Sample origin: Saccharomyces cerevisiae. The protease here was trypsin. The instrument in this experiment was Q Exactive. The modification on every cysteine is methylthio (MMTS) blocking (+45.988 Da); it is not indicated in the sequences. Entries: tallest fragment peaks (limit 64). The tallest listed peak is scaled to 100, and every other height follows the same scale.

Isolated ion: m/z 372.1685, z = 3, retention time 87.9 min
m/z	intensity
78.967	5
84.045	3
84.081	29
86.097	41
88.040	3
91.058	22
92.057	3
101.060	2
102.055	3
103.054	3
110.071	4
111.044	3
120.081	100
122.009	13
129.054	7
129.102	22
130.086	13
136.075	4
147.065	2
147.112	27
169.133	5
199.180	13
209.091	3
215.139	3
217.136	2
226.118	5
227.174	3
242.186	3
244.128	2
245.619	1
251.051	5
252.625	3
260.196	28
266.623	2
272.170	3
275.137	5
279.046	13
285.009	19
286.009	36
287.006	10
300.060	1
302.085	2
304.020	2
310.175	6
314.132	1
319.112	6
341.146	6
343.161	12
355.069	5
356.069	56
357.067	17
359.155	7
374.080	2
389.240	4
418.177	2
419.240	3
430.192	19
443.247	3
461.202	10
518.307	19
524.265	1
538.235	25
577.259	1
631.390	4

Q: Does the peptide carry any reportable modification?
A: Nope.

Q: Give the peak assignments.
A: y1 +K = 147.112, y2 +L = 260.196, y3 +E = 389.240, y4 +C = 538.235, b2 +DK = 244.128, b3 +D = 359.155, b4 +A = 430.192, b5 +F = 577.259, y1-H2O = 129.102, y1-NH3 = 130.086, y2-H2O = 242.186, b2-H2O = 226.118, b3-H2O = 341.146, a1 = 88.040, int(CE-CO) = 251.051, int(CE) = 279.046, E-H2O immonium = 84.045, K-NH3 immonium = 84.081, L/I immonium = 86.097, E immonium = 102.055, F immonium = 120.081

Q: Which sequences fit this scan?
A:
  DKDAFCELK	99%

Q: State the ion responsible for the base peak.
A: The peak at m/z 120.081 is assigned to F immonium, which represents the immonium ion of phenylalanine.

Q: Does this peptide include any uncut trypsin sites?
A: The count is 1, after K2.

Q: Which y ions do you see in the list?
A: y1, y2, y3 and y4.

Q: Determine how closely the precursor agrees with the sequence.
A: A theoretical m/z of 372.1684 puts the error at +0.2 ppm.